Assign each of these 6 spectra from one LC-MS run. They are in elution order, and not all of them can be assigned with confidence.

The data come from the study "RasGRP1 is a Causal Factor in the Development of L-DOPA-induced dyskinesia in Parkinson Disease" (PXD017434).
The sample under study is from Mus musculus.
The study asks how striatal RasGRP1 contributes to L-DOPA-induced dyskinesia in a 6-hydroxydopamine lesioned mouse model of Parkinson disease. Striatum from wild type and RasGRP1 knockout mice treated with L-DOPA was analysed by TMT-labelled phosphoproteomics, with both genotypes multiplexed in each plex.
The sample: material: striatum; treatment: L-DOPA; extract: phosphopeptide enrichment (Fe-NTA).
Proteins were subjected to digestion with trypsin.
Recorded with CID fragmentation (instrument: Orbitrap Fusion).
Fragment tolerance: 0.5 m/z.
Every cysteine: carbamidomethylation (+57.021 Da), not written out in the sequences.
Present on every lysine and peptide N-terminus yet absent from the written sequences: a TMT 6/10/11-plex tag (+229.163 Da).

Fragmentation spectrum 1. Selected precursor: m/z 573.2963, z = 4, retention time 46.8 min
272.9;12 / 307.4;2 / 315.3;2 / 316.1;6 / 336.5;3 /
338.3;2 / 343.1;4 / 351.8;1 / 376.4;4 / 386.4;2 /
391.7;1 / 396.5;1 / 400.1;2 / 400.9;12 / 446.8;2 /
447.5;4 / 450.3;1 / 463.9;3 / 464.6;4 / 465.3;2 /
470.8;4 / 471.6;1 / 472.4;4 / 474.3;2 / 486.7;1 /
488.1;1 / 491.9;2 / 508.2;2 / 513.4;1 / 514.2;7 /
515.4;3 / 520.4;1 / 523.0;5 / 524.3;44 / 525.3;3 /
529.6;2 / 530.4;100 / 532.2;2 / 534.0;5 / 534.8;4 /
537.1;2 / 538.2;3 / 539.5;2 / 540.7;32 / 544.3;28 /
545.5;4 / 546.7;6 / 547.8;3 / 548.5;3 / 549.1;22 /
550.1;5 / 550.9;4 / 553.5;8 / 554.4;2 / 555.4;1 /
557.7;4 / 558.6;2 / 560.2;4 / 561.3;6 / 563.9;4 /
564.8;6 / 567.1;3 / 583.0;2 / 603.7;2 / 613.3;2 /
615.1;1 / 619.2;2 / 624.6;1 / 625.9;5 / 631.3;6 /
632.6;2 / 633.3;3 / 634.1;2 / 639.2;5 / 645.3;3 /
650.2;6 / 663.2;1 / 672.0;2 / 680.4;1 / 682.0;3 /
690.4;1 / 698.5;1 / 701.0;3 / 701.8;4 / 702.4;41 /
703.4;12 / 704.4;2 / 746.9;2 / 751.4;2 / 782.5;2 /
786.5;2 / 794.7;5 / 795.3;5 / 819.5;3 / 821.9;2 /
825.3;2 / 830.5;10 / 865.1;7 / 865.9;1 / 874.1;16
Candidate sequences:
1) ENSAAPSPGRPQSAS(+79.97)PAK - very strong, 98%
Modifications: phosphorylation on S15
Neutral mass: 2289.156 Da
Marked peaks:
272.9: y3^2
530.4: y13^3
544.3: y3
545.5: y3 iso1
549.1: prec-98^4
560.2: b3
631.3: b4
702.4: b5
703.4: b5 iso1
830.5: y14^2
874.1: b15^2

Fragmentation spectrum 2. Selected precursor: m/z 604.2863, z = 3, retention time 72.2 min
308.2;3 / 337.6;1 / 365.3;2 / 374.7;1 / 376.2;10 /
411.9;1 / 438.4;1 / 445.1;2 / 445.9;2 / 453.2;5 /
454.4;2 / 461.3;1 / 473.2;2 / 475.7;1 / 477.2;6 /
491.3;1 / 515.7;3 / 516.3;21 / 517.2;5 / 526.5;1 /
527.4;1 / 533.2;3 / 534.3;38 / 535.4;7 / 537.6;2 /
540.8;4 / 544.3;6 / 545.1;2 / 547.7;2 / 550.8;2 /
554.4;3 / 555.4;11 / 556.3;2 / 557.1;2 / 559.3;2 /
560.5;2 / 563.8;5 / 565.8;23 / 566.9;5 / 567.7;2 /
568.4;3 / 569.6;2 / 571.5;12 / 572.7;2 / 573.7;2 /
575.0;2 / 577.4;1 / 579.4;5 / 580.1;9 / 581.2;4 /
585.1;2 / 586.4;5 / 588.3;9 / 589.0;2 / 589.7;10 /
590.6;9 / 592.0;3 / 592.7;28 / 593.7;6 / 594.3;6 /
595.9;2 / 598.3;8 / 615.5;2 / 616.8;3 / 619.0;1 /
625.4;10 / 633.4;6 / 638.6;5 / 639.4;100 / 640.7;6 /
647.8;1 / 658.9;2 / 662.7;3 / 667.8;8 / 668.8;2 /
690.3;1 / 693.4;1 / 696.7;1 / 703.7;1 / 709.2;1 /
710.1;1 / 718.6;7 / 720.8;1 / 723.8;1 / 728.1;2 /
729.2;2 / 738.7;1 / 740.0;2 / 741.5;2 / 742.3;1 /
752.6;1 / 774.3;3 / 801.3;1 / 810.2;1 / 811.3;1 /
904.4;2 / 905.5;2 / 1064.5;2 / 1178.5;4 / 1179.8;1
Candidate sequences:
1) SQS(+79.97)EYCNVGTK - moderate, 65%
2) S(+79.97)QSEYCNVGTK - very weak, 20%
3) SQSEY(+79.97)CNVGTK - very weak, 15%
Localization is not certain.
Neutral mass: 1809.837 Da
Marked peaks (first sequence):
376.2: y1
477.2: y2
516.3: y3-18
517.2: y3-18 iso1
534.3: y3
535.4: y3 iso1
540.8: b7-98^2
571.5: prec-98^3
589.7: b7^2
598.3: prec-18^3
615.5: y4-18
633.4: y4
639.4: b8^2
667.8: b9^2
741.5: b4
742.3: b4 iso1
904.4: b5
1178.5: b7

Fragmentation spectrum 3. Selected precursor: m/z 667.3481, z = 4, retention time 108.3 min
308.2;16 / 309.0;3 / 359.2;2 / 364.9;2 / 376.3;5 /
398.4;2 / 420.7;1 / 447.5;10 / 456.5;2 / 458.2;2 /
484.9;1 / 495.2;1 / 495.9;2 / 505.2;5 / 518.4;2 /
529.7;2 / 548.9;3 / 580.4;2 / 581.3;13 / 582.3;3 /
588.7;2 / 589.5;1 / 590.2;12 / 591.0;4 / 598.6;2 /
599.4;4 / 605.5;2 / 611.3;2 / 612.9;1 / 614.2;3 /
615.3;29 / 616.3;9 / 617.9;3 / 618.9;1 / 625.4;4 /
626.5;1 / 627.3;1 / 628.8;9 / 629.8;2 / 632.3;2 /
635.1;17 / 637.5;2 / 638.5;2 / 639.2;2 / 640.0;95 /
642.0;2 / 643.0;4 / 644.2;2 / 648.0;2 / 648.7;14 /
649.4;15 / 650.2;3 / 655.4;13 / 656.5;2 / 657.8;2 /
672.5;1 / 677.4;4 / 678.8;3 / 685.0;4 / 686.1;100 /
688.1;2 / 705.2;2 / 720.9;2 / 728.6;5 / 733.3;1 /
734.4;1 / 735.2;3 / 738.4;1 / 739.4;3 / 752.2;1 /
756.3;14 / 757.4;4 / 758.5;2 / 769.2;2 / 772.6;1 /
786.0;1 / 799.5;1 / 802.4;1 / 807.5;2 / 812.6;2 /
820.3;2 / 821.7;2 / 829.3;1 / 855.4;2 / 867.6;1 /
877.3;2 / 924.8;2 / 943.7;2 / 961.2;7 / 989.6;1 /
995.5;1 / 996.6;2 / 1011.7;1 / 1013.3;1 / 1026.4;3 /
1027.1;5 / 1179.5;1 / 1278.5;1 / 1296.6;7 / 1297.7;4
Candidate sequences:
1) AT(+79.97)PATEESTVPATQSSALPAAK - moderate, 80%
2) ATPAT(+79.97)EESTVPATQSSALPAAK - very weak, 15%
Localization is not certain.
Neutral mass: 2665.363 Da
Marked peaks (first sequence):
308.2: y4^2
376.3: y1
447.5: y2
518.4: y3
615.3: y4
616.3: y4 iso1
628.8: y11-18^2 or y11-17^2
640.0: b10-18^2
648.7: b11-98^2
686.1: y12^2
728.6: y5
1296.6: b10
1297.7: b10 iso1

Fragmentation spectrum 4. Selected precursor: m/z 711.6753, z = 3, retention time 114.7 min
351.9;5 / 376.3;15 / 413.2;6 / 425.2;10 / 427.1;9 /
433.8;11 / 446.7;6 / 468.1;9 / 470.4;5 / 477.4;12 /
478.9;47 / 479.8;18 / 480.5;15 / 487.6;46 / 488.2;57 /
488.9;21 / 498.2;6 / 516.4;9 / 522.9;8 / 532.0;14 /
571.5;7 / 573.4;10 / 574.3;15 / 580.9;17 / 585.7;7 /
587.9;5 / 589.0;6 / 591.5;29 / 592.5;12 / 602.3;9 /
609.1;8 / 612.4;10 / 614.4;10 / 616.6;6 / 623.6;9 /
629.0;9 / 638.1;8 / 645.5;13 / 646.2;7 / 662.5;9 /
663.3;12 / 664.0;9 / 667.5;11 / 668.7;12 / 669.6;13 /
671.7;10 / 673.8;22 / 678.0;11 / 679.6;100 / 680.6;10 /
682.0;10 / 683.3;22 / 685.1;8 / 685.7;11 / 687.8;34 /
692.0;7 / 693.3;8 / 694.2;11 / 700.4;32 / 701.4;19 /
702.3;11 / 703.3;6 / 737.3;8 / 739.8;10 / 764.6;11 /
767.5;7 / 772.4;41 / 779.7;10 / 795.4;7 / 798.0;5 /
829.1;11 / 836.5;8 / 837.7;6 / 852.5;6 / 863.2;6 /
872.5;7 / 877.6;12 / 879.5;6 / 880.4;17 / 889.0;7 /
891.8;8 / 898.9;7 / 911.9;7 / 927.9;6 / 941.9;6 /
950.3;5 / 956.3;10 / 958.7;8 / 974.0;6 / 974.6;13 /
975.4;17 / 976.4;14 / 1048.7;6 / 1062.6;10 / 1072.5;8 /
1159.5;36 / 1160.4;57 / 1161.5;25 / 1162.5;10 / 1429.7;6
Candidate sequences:
1) SMS(+79.97)LDMGQPSQANTK - strong, 85%
2) S(+79.97)MSLDMGQPSQANTK - very weak, 15%
Localization is not certain.
Modifications: phosphorylation on S3
Neutral mass: 2132.004 Da
Marked peaks (first sequence):
376.3: y1
477.4: y2
488.2: y7^2
516.4: b7^2
573.4: y3-18
574.3: y3-17
591.5: y3
592.5: y3 iso1
629.0: b9^2
646.2: y10^2
662.5: y4
663.3: b10-18^2
687.8: b11-98^2
829.1: b13^2
877.6: y6
879.5: b14^2
956.3: b6-18
974.6: y7
1159.5: b8 or y9

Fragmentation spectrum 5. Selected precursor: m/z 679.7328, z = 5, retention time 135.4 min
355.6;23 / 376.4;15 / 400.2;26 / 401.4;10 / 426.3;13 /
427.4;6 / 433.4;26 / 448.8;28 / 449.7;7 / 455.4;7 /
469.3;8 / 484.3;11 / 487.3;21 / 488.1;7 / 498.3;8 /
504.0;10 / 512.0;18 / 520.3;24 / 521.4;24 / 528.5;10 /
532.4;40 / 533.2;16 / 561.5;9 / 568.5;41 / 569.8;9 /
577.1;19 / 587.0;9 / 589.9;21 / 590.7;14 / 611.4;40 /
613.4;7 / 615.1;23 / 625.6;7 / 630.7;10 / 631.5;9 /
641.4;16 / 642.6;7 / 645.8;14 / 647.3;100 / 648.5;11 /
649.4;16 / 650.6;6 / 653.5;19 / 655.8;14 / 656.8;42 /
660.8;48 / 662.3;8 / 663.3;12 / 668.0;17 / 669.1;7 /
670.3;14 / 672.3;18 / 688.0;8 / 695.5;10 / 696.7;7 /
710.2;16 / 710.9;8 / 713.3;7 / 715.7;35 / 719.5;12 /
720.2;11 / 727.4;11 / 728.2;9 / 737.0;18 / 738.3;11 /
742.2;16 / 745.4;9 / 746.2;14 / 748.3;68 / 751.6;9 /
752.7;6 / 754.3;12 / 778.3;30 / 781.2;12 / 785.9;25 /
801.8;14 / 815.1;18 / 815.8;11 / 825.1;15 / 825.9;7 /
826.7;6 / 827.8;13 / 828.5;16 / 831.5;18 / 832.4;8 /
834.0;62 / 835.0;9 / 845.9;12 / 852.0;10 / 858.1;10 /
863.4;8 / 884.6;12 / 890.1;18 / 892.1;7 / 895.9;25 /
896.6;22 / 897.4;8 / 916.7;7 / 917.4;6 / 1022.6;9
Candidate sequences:
1) AVPNVDAGS(+79.97)IIS(+79.97)DTERSDDGKESGK - very weak, 30%
2) AVPNVDAGS(+79.97)IISDTERS(+79.97)DDGKESGK - very weak, 25%
3) AVPNVDAGSIIS(+79.97)DTERS(+79.97)DDGKESGK - very weak, 20%
4) AVPNVDAGSIISDT(+79.97)ERS(+79.97)DDGKESGK - very weak, 10%
Localization is not certain.
Neutral mass: 3393.628 Da
Marked peaks (first sequence):
376.4: y1
400.2: b2
401.4: b2 iso1
433.4: y2
520.3: y3
532.4: y6^2
611.4: b4
649.4: y4
650.6: y4 iso1
815.1: b13^2 or y17^3
896.6: b7
897.4: b7 iso1
1022.6: b9-98

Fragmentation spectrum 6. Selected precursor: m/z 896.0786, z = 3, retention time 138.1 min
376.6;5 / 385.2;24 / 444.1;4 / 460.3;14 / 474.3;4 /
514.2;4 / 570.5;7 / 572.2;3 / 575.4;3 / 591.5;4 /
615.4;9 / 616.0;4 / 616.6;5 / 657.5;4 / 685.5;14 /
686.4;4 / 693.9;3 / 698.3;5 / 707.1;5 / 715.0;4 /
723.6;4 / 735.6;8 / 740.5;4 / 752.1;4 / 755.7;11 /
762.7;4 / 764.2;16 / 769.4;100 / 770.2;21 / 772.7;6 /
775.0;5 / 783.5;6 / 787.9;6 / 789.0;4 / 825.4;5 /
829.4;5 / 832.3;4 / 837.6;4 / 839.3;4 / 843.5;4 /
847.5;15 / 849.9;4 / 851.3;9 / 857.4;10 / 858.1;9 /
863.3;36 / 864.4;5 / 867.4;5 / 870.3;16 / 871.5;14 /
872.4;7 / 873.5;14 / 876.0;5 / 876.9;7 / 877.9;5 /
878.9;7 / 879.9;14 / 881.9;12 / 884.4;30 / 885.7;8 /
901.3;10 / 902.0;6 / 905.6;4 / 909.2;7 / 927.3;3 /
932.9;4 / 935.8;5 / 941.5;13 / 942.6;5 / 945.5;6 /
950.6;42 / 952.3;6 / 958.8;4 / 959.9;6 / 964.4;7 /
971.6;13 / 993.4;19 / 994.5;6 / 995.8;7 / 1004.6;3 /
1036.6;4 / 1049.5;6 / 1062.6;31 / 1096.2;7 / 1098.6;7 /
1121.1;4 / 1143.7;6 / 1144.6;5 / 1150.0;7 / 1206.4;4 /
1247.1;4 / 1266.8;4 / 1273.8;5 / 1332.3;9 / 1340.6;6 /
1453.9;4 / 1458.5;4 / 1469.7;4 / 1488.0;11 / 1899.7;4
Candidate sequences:
1) DVATS(+79.97)PIS(+79.97)PTENNTTPPDALTR - strong, 85%
2) DVAT(+79.97)SPIS(+79.97)PTENNTTPPDALTR - very weak, 10%
Localization is not certain.
Modifications: phosphorylation on S5 and phosphorylation on S8
Neutral mass: 2685.214 Da
Marked peaks (first sequence):
385.2: y7^2
444.1: b2
460.3: y4
575.4: y5
685.5: b5-98
686.4: b5-98 iso1
735.6: b11-18^2
764.2: y14^2
769.4: y7
770.2: y7 iso1
783.5: b5
847.5: y15^2
863.3: prec-98^3
870.3: y8
950.6: b15-18^2
952.3: y17^2
971.6: y9
993.4: b7
994.5: b7 iso1
1062.6: b8-98